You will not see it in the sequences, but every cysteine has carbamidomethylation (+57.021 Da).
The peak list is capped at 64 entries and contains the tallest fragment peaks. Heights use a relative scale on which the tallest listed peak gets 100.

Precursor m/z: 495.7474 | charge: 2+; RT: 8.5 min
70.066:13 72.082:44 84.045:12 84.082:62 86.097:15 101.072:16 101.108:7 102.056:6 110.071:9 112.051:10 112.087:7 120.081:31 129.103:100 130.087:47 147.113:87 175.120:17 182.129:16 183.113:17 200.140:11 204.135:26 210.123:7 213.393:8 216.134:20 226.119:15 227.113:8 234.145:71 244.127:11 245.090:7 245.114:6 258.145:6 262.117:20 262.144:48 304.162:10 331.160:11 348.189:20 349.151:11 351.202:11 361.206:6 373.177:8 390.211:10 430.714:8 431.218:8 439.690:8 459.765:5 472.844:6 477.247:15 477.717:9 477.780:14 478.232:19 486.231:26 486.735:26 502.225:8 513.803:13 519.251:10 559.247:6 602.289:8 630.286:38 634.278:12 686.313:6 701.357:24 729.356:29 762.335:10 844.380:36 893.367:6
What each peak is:
* 147.113 = y1 +K
* 262.144 = y2 +D
* 361.206 = y3 +V
* 373.177 = b3 +SRE
* 502.225 = b4 +E
* 559.247 = b5 +G
* 630.286 = b6 +A
* 729.356 = b7 +V
* 844.380 = b8 +D
* 129.103 = y1-H2O
* 130.087 = y1-NH3
* 244.127 = y2-H2O
* 245.114 = y2-NH3
* 227.113 = b2-NH3
* 602.289 = a6
* 701.357 = a7
* 486.735 = prec-H2O 2+
* 72.082 = immonium V
* 84.045 = immonium E-H2O
* 84.082 = immonium K-NH3
* 101.108 = immonium K
* 102.056 = immonium E
* 112.087 = immonium R-NH3
Rank 1: SREEGAVDK
Confidence in the match: confident
Mods: none; Precursor error: +2.5 ppm; Bond coverage: 6 of 8; Organism: Homo sapiens; Measured neutral mass: 989.480 Da

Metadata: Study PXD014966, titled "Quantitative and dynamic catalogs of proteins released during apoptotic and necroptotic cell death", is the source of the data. Origin (species): Homo sapiens. Experimental condition: treatment: vehicle (DMSO); time: 7 h; method: label-free. Proteins were subjected to digestion with trypsin. Fragmentation was done with HCD.